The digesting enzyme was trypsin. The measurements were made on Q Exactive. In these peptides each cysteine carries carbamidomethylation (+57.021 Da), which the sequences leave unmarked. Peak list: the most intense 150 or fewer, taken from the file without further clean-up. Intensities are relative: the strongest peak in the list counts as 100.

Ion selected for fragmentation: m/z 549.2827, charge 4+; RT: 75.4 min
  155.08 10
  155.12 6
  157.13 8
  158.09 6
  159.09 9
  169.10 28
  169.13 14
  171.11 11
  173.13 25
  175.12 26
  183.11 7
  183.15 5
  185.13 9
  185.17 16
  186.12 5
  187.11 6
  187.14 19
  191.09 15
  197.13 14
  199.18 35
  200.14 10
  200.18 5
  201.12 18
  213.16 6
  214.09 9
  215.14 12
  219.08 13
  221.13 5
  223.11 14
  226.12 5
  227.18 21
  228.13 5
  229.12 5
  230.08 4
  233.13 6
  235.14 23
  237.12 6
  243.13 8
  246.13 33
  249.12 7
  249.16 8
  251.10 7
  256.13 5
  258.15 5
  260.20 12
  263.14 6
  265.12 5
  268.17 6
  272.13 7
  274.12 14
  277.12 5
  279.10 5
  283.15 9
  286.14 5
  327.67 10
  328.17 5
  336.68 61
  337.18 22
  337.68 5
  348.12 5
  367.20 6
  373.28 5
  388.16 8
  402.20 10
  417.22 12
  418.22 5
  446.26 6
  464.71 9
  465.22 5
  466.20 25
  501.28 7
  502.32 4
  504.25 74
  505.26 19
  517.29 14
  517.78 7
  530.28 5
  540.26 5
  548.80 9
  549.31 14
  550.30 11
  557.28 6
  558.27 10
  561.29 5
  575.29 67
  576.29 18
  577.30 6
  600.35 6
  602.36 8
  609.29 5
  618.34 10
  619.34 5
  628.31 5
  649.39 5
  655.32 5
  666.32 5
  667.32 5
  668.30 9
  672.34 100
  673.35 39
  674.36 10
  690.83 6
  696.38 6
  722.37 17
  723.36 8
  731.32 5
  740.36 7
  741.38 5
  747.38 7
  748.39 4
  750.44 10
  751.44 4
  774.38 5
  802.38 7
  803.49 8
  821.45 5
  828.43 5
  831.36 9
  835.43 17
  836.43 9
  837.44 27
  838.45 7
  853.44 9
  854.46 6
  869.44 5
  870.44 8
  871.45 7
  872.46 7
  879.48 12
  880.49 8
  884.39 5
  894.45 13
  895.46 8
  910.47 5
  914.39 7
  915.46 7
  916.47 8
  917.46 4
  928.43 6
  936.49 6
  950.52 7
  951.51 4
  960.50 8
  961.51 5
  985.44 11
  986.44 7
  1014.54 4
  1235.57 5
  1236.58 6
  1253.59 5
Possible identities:
  CLNGLKETYSSLGVPASGNAR, high
Modified residues: only the fixed ones
Chemical formula: C92H152N28O32S
Monoisotopic mass: 2193.0848 Da
Mass error: +7.7 ppm
Cleavages seen: 11 of 20
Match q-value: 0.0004
Peaks accounted for: y1-NH3+ 158.09, y1+ 175.12, a2+ 246.13, internal-PAS 256.13, internal-SLG 258.15, internal-VPA 268.17, b2+ 274.12, y7-H2O++ 327.67, y7-H2O++ 13C 328.17, y7++ 336.68, y7++ 13C 337.18, y7++ 13C2 337.68, b3+ 388.16, y4+ 417.22, y4+ 13C 418.22, y5+ 504.25, y5+ 13C 505.26, a5+ 530.28, b9++ 540.26, y6-H2O+ 557.28, b5+ 558.27, y6+ 575.29, y6+ 13C 576.29, y6+ 13C2 577.30, y7-NH3+ 655.32, y7+ 672.34, y7+ 13C 673.35, y9+ 828.43, b11-H2O+ 1235.57, b11-H2O+ 13C 1236.58, b11+ 1253.59